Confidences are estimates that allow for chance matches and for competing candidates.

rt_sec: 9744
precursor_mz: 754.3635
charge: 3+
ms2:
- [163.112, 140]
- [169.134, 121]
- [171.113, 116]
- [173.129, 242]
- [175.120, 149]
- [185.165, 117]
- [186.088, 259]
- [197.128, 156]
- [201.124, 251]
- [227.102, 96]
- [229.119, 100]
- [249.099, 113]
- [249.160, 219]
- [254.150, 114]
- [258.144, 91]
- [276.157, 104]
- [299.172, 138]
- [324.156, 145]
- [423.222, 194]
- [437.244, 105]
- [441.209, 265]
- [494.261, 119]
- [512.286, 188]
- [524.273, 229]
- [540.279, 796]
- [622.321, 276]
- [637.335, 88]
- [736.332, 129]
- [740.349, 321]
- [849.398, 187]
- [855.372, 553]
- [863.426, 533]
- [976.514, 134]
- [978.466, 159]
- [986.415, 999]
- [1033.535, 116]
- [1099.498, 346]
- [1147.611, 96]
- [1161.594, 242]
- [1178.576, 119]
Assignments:
y2+: 276.157
y3+: 423.222
y4+: 524.273
y6+: 740.349
y7+: 855.372
y8+: 986.415
y9+: 1099.498
b4+: 441.209
b5+: 540.279
b6+: 637.335
b8+: 863.426
b9+: 976.514
b10+: 1033.535
b11+: 1161.594
y2-H2O+: 258.144
a5+: 512.286
internal VP-CO: 169.134
internal LG: 171.113
internal GQ: 186.088
internal VP: 197.128
internal PE: 227.102
internal LGQ: 299.172
internal PPE: 324.156
internal PPEL: 437.244
internal PPELG: 494.261
internal PPELGQ: 622.321
Candidate peptides:
- TTTHVPPELGQIMDSETFEK isolated at M+1	very likely
Modifications: none
Formula: C98H154N24O35S
Explained intensity: 76%
Cleavages seen: 13 of 19
Protein's organism: Homo sapiens
Neutral mass: 2260.069 Da (M+1 peak)
Order taken from the database: T1-H4, P7-E8, S15-E16, E19-K20

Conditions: Sample: Homo sapiens. Experimental condition: material: cell line; strain: COV318. Protease for the digest: trypsin. The spectra were recorded with HCD fragmentation.